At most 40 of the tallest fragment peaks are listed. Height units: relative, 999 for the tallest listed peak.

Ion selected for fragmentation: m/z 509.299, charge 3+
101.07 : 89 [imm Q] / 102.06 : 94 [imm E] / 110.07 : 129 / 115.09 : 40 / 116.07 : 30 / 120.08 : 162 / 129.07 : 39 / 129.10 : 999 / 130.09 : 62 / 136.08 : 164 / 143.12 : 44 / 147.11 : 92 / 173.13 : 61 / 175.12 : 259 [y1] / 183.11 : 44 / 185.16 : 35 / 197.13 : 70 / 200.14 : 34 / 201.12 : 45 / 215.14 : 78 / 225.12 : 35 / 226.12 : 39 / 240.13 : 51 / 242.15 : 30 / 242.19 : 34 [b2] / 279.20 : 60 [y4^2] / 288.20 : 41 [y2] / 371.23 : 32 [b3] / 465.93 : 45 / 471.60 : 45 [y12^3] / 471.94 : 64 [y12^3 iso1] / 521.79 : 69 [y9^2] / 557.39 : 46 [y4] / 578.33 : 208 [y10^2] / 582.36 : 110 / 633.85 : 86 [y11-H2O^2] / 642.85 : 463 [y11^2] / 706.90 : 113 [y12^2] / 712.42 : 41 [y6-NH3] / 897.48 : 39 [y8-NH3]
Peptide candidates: {"IKELQNAGDRLLR": "99%"}
Modified residues: none
Taxon: Homo sapiens
Measured neutral mass: 1524.875 Da
Order not fixed by the main ion series: Q5-D9, R10-L11

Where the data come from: The biological source of the sample is Homo sapiens. Recorded for this sample: material: peripheral blood mononuclear cells; treatment: untreated control; extract: nuclear proteins; method: Q Exactive LC-MS/MS. The enzyme used for digestion was trypsin. Tandem mass spectra were obtained by HCD.